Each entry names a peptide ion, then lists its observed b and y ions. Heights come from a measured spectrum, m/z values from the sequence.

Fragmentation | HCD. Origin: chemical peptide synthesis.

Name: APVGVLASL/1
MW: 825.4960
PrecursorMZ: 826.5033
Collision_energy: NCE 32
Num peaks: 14
132.102 1 y1
169.097 24 b2
219.134 12 y2
268.166 17 b3
290.171 6 y3
325.187 82 b4
403.255 4 y4
424.255 100 b5
502.324 1 y5
537.340 73 b6
559.345 2 y6
608.377 26 b7
695.409 7 b8
755.466 6 y8

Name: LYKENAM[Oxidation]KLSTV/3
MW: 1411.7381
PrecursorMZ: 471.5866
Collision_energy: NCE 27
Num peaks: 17
118.086 21 y1
219.134 15 y2
277.155 11 b2
306.166 4 y3
497.755 3 b8++
534.292 3 b4
547.345 6 y5
554.297 6 b9++
568.803 59 y10++
597.813 4 b10++
648.335 12 b5
650.334 100 y11++
694.380 8 y6
719.372 2 b6
879.460 3 y8
994.503 3 b8
1008.503 7 y9

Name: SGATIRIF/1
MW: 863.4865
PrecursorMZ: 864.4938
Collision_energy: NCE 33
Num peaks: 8
145.061 3 b2
279.170 6 y2
317.146 43 b4
430.230 11 b5
435.271 14 y3
548.355 9 y4
586.331 100 b6
699.415 27 b7

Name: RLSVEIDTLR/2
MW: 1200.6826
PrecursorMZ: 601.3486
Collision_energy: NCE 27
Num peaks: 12
175.119 27 y1
270.192 3 b2
389.251 96 y3
457.751 4 b8++
585.336 18 b5
617.362 16 y5
698.420 6 b6
813.446 100 b7
914.494 11 b8
932.505 6 y8
1027.578 20 b9
1045.589 17 y9

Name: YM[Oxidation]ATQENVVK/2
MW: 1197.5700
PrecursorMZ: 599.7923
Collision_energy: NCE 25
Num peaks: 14
147.113 17 y1
246.181 11 y2
311.106 48 b2
382.143 14 b3
459.293 3 y4
483.191 3 b4
518.261 20 y9++
588.335 8 y5
716.394 11 y6
817.441 30 y7
888.479 100 y8
953.403 8 b8
1035.514 8 y9
1052.472 3 b9

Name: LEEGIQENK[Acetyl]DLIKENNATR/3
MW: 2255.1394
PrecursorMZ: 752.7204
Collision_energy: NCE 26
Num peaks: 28
175.119 2 y1
243.134 57 b2
276.167 1 y2
347.204 2 y3
372.177 11 b3
416.717 8 y7++
429.198 16 b4
461.247 2 y4
473.259 3 y8++
529.801 4 y9++
542.282 8 b5
575.290 6 y5
587.315 5 y10++
670.341 3 b6
704.332 12 y6
729.389 31 y12++
793.910 49 y13++
799.383 2 b7
832.427 16 y7
857.940 100 y14++
914.482 17 y15++
942.992 71 y16++
945.511 5 y8
1007.514 92 y17++
1058.595 5 y9
1072.035 14 y18++
1173.622 4 y10
1457.771 1 y12

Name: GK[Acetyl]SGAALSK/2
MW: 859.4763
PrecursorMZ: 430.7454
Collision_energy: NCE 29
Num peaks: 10
147.113 13 y1
228.134 36 b2
234.145 23 y2
315.166 7 b3
347.229 10 y3
402.235 7 y8++
418.266 7 y4
489.303 3 y5
546.325 17 y6
633.357 100 y7

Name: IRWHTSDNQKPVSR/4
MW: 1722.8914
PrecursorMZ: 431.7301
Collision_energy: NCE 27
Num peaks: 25
175.119 3 y1
229.640 22 y4++
262.151 4 y2
270.192 2 b2
297.169 6 b4++
347.693 6 b5++
361.219 8 y3
391.209 2 b6++
414.738 4 y7++
448.722 10 b7++
455.234 1 b11+++
456.272 1 b3
458.272 100 y4
472.251 3 y8++
505.744 21 b8++
515.767 8 y9++
537.610 1 y13+++
566.291 9 y10++
569.773 10 b9++
586.367 4 y5
593.331 9 b4
633.821 1 b10++
694.378 2 b5
896.437 2 b7
1010.480 2 b8